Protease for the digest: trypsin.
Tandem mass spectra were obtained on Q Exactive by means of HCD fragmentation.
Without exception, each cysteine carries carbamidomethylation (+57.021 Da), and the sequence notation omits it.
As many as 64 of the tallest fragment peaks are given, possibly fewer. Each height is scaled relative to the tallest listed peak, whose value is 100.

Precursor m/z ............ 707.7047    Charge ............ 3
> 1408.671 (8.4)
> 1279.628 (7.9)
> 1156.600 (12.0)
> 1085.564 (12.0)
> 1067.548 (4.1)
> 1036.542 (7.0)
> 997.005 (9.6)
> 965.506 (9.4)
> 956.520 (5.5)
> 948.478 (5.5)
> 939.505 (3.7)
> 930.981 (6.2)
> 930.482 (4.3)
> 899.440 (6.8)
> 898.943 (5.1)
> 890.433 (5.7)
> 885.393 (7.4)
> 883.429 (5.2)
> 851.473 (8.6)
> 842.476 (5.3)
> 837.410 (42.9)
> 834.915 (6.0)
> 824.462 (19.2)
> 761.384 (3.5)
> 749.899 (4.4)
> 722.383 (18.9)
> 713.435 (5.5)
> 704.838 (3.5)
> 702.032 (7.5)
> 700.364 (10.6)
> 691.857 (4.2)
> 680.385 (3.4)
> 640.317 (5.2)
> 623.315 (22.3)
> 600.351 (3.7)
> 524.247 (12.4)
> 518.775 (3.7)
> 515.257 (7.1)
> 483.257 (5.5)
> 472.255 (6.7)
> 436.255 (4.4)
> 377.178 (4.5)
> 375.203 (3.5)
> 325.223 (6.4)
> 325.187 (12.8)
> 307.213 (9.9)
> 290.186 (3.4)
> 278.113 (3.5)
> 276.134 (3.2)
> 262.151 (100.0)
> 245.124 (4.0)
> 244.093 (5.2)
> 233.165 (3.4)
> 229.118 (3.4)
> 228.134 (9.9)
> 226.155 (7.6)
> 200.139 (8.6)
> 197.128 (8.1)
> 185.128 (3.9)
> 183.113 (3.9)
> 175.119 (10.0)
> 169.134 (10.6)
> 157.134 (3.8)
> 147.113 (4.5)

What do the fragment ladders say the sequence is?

Precursor record: m/z 707.7047 | charge 3+ | neutral mass 2120.092 Da.

y ladder as read from the C-terminus, with water plus a proton (19.018) as the base:
y1 175.119: +156.101 = R
y2 262.151: +87.032 = S
y3 377.178: +115.027 = D
y4 524.247: +147.069 = F
y5 623.315: +99.068 = V
y6 722.383: +99.068 = V
y7 837.410: +115.027 = D
y8 965.506: +128.096 = K
y9 1036.542: +71.036 = A
y 1279.628: +243.086 = a gap, perhaps D + Q, or E + N, or G + W
y 1408.671: +129.043 = E
Subtracting the last y ion from MH+: 712.43 = a gap, left open

b fragments, read from the N-terminus, starting with one proton (1.007):
b2 226.155: +225.148 = a gap, perhaps K + P
b3 325.223: +99.068 = V
b5 600.351: +275.128 = a gap, perhaps F + Q, or K + M(+15.99)
b6 713.435: +113.084 = L/I
b7 842.476: +129.041 = E
b 956.520: +114.044 = tentatively N, or G + G
b 1085.564: +129.044 = E
b 1156.600: +71.036 = A

Together the steps give <225.148>V<275.128>LE<114.044>EAKDVVFDSR, with each open stretch written as its mass. L stands for leucine or isoleucine, which have the same mass.

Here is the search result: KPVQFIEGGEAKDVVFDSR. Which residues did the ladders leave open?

The gap of 225.148 is KP, calculated 225.148.
The gap of 275.128 is QF, calculated 275.127.
The gap of 114.044 is GG, calculated 114.043.
Its calculated mass is 2120.090 Da, and the precursor gives 2120.092.

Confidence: 99%
Ions assigned:
int(PV-CO)	169.134
y1	175.119
int(PV)	197.128
int(AK)	200.139
b2	226.155
int(VQ)	228.134
int(EGG)	244.093
y2-NH3	245.124
y2	262.151
int(QF)	276.134
b3-H2O	307.213
int(PVQ)	325.187
b3	325.223
int(VQF)	375.203
y3	377.178
b4-NH3	436.255
int(PVQF)	472.255
y8^2	483.257
y9^2	518.775
y4	524.247
b5	600.351
y5	623.315
y12^2	640.317
b13-NH3^2	691.857
b13^2	700.364
p-NH3^3	702.032
y13^2	704.838
b6	713.435
y6	722.383
b14^2	749.899
y14^2	761.384
b7-H2O	824.462
y15^2	834.915
y7	837.410
b7	842.476
y16-NH3^2	890.433
y16^2	898.943
y16^2 iso1	899.440
b17^2	930.482
b17^2 iso1	930.981
y17^2	948.478
b9	956.520
y8	965.506
y18^2	997.005
y9	1036.542
b10-H2O	1067.548
b10	1085.564
b11	1156.600
y12	1279.628
y13	1408.671